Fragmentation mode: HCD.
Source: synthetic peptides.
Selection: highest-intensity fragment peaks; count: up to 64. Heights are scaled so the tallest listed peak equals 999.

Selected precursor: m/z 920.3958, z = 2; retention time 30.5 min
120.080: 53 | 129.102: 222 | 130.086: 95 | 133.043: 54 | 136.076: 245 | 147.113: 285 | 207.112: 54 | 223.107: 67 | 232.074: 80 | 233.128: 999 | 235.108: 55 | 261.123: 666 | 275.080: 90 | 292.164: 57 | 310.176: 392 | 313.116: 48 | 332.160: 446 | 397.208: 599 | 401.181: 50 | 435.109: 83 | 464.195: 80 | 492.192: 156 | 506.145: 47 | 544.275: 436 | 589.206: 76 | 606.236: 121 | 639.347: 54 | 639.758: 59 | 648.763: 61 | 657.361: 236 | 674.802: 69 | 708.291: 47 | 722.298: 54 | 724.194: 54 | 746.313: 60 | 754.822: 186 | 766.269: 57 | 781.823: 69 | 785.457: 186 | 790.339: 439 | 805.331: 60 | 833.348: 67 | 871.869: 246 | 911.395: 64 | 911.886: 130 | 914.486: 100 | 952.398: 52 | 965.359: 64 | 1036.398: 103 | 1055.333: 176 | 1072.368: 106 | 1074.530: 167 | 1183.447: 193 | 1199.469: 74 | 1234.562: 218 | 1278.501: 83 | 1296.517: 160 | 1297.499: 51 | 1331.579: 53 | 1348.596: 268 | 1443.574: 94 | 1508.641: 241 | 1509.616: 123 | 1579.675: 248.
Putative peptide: PYAC[+57.0215]NC[+57.0215]C[+57.0215]EKLFSYK
Posterior probability: 99%
Other possibilities: none close
Chemical formula: C80H118N20O24S3
Calculated monoisotopic mass: 1838.7790 Da
Precursor mass error: -1.1 ppm
Cleavages seen: 13 of 13
Explained peaks: 233.128 is a2 | 261.123 is b2 | 397.208 is y3 | 332.160 is b3 | 790.339 is y12(2+) | 544.275 is y4 | 310.176 is y2 | 147.113 is y1 | 1348.596 is y10 | 1579.675 is y12 | 871.869 is y13(2+) | 136.076 is immonium Y | 1508.641 is y11 | 657.361 is y5 | 129.102 is y1-H2O | 1234.562 is y9 | 1183.447 is b9 | 754.822 is y11(2+) | 785.457 is y6 | 1055.333 is b8 | 1074.530 is y8 | 1296.517 is b10 | 492.192 is b4 | 911.886 is p-NH3(2+) | 606.236 is b5 | 914.486 is y7 | 130.086 is y1-NH3 | 1443.574 is b11 | 275.080 is int(C[+57.0215]N) | 435.109 is int(C[+57.0215]NC[+57.0215]) | 1278.501 is b10-H2O | 464.195 is a4 | 232.074 is int(AC[+57.0215]) | 589.206 is b5-NH3 | 781.823 is y12-NH3(2+) | 674.802 is y10(2+) | 911.395 is p-H2O(2+) | 648.763 is b10(2+) | 746.313 is y11-NH3(2+) | 639.758 is b10-H2O(2+) | 292.164 is y2-H2O | 766.269 is b6 | 235.108 is int(YA) | 207.112 is int(YA-CO) | 133.043 is immonium C(cam) | 722.298 is b11(2+) | 639.347 is y5-H2O | 1331.579 is y10-NH3 | 120.080 is immonium F | 506.145 is int(AC[+57.0215]NC[+57.0215])